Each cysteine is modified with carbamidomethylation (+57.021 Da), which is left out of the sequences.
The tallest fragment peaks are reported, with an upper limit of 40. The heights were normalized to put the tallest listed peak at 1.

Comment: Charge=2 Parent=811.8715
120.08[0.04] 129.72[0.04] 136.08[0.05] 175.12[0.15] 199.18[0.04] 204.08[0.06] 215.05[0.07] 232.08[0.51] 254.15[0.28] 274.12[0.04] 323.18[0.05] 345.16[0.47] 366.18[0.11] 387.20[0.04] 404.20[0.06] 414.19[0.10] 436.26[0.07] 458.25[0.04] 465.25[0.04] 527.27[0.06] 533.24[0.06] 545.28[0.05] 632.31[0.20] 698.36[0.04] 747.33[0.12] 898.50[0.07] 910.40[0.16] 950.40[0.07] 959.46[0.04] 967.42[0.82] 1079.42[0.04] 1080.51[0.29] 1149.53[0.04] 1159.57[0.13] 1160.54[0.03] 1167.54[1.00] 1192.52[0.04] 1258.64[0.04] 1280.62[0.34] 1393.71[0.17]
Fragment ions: 175.12 -> y1 +R; 950.40 -> y8; 1079.42 -> y9 +E; 1192.52 -> y10 +L; 120.08 -> imm(F)
Peptide: WPFLEGCACTPER, moderate
Precursor neutral mass: 1621.728 Da

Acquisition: The biological source of the sample is Homo sapiens. The sample: strain: HK-2; material: cells. Peptides were produced with trypsin as the protease. Precursors were fragmented using HCD; instrument: Q Exactive.